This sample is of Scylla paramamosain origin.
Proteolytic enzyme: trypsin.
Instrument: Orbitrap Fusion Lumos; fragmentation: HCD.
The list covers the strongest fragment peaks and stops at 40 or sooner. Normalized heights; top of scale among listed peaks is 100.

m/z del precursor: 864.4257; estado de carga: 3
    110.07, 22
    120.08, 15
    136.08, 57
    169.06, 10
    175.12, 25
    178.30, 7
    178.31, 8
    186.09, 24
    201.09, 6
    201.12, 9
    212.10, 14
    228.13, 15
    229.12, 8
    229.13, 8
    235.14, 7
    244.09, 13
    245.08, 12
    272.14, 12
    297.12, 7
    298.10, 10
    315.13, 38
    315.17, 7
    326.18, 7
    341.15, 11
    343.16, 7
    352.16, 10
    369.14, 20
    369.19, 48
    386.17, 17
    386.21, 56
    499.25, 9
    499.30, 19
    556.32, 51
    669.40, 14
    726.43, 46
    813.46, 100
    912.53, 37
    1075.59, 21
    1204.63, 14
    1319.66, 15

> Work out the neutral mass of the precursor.
M = (m/z − 1.00728) × 3 = 2590.255 Da.

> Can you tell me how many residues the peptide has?
Its length is 25 residues.

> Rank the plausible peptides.
ANEALSSGSDLNLDEYVSGLGLPNR [very high]

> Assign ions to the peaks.
m/z 136.08: imm(Y)
m/z 169.06: b2-NH3
m/z 175.12: y1
m/z 186.09: b2
m/z 201.09: int EA
m/z 201.12: int LS
m/z 212.10: int PN
m/z 228.13: int LN
m/z 229.12: int DL
m/z 244.09: int NE
m/z 245.08: int DE
m/z 272.14: y2-NH3
m/z 297.12: b3-H2O
m/z 298.10: b3-NH3
m/z 315.13: b3
m/z 315.17: int SGLG
m/z 343.16: int DLN
m/z 369.14: b4-NH3
m/z 369.19: y3-NH3
m/z 386.17: b4
m/z 386.21: y3
m/z 499.25: b5
m/z 499.30: y4
m/z 556.32: y5
m/z 669.40: y6
m/z 726.43: y7
m/z 813.46: y8
m/z 912.53: y9
m/z 1075.59: y10
m/z 1204.63: y11
m/z 1319.66: y12

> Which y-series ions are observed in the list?
y1, y3, y4, y5, y6, y7, y8, y9, y10, y11 and y12.